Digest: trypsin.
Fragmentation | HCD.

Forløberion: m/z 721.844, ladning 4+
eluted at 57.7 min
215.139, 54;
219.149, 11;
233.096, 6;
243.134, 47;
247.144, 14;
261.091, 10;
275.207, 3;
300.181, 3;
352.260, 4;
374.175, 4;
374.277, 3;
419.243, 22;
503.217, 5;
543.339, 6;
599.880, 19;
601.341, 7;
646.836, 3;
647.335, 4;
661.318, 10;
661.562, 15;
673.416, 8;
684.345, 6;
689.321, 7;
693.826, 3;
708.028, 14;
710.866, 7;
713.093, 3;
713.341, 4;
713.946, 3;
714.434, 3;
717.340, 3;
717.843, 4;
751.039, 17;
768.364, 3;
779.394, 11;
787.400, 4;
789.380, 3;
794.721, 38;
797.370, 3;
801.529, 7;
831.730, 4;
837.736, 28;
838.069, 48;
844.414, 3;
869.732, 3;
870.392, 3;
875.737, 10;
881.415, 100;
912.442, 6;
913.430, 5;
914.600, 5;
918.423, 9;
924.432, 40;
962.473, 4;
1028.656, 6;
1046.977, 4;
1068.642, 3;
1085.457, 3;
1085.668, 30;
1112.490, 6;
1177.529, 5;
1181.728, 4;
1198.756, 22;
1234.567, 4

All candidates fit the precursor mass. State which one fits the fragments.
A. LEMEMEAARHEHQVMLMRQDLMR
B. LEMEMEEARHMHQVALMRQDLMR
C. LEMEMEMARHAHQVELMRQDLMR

LEMEMEAARHEHQVMLMRQDLMR, candidate A. Matched b and y ions: 15 for A, 10 for B and 10 for C.

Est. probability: 99%
Explained peaks:
419.243  y3
646.836  y10++
710.866  y11++
779.394  y12++
912.442  y14++
684.345  y16+++
708.028  y17+++
751.039  y18+++
794.721  y19+++
837.736  y20+++
881.415  y21+++
924.432  y22+++
243.134  b2
374.175  b3
503.217  b4
215.139  a2
717.340  precursor-H2O++++
233.096  int. EM-CO
261.091  int. EM
647.335  y10++ M+1
838.069  y20+++ M+1